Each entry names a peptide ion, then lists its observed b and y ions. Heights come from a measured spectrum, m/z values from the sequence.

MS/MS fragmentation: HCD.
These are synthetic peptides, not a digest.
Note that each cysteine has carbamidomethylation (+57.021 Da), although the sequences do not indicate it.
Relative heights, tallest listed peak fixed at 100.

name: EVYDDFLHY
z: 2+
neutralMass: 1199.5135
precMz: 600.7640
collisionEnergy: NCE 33
peaks:
  182.081: 31  # y1
  229.118: 18  # b2
  319.140: 100  # y2
  432.224: 18  # y3
  486.709: 6  # y7++
  579.293: 16  # y4
  694.320: 30  # y5
  809.346: 62  # y6
  972.410: 48  # y7

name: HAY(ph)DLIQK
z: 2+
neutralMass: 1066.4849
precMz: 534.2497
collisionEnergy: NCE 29
peaks:
  147.113: 30  # y1
  209.103: 24  # b2
  275.171: 32  # y2
  388.255: 6  # y3
  397.168: 4  # b6++
  452.133: 6  # b3
  461.197: 23  # b7++
  501.340: 14  # y4
  567.160: 37  # b4
  616.366: 1  # y5
  680.244: 100  # b5
  793.328: 89  # b6
  859.396: 20  # y6
  921.387: 44  # b7
  930.433: 34  # y7

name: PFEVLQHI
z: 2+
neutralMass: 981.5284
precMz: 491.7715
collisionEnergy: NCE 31
peaks:
  132.102: 17  # y1
  245.128: 39  # b2
  269.161: 100  # y2
  374.171: 40  # b3
  397.219: 15  # y3
  426.224: 6  # b7++
  473.239: 22  # b4
  510.303: 18  # y4
  586.324: 12  # b5
  609.372: 22  # y5
  714.382: 6  # b6
  738.414: 46  # y6
  885.483: 51  # y7

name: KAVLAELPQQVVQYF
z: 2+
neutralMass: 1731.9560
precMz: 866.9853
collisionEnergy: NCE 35
peaks:
  166.086: 33  # y1
  200.139: 6  # b2
  299.208: 11  # b3
  329.150: 36  # y2
  411.758: 5  # b8++
  412.292: 15  # b4
  457.208: 5  # y3
  475.787: 10  # b9++
  483.329: 16  # b5
  539.816: 34  # b10++
  556.277: 1  # y4
  589.351: 15  # b11++
  612.372: 32  # b6
  725.456: 100  # b7
  822.508: 7  # b8
  950.567: 23  # b9
  1008.515: 2  # y8
  1078.625: 30  # b10
  1177.694: 17  # b11
  1276.762: 10  # b12
  1404.821: 4  # b13